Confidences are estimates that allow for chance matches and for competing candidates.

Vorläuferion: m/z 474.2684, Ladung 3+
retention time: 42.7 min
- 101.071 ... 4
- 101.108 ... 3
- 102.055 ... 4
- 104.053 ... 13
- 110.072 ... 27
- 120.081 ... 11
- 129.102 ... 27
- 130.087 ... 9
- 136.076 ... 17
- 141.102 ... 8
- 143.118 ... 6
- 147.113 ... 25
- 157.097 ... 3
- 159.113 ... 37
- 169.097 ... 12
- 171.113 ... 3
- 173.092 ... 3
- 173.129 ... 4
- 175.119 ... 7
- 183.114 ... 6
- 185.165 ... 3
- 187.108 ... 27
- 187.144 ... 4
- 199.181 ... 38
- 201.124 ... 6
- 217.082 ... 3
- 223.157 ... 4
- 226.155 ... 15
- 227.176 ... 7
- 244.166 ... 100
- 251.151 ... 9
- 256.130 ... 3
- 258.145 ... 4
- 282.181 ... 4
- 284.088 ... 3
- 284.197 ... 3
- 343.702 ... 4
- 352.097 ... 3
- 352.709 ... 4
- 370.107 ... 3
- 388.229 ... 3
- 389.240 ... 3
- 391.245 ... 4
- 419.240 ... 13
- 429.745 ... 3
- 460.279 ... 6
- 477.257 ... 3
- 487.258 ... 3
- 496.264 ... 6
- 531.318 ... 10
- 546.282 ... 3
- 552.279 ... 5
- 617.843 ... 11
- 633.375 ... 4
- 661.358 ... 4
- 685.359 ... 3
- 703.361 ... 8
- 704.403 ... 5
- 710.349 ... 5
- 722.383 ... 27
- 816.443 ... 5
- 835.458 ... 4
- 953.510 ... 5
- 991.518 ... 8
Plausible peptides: {"VSPAIHITAATDPK": 0.99}
Mods: none | Chemical formula: C63H105N17O20 | Calculated monoisotopic mass: 1419.7722 Da | Matched intensity: 58% | Backbone bonds with an ion: 7 of 13 | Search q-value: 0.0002 | Source protein: Protein bassoon (Bsn, O88737) | Organism: Mus musculus | Precursor neutral mass: 1419.783 Da | Order not shown by the fragments: P3-I5, T8-D12
Interpreted peaks: 244.166 [y2+], 159.113 [a2+], 187.108 [b2+], 129.102 [y1-H2O+], 110.072 [H immonium], 147.113 [y1+], 226.155 [y2-H2O+], 419.240 [int PAIH], 169.097 [b2-H2O+], 617.843 [y12++], 130.087 [y1-NH3+], 251.151 [int IH], 703.361 [y7+], 816.443 [y8+], 953.510 [y9+], 223.157 [int IH-CO], 661.358 [y13++], 282.181 [int PAI], 633.375 [int PAIHIT], 685.359 [y7-H2O+], 477.257 [y9++], 173.092 [int TA], 256.130 [int SPA], 101.108 [K immonium], 217.082 [int TD]

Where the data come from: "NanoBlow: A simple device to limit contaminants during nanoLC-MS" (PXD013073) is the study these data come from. organism=Mus musculus. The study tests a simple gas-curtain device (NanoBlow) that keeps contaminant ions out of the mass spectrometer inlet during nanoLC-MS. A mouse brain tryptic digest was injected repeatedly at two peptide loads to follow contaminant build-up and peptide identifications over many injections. Recorded for this sample: material: brain tryptic digest; dose: 100 ng peptide injected. enzyme=trypsin. Acquisition details: instrument Q Exactive, fragmentation HCD.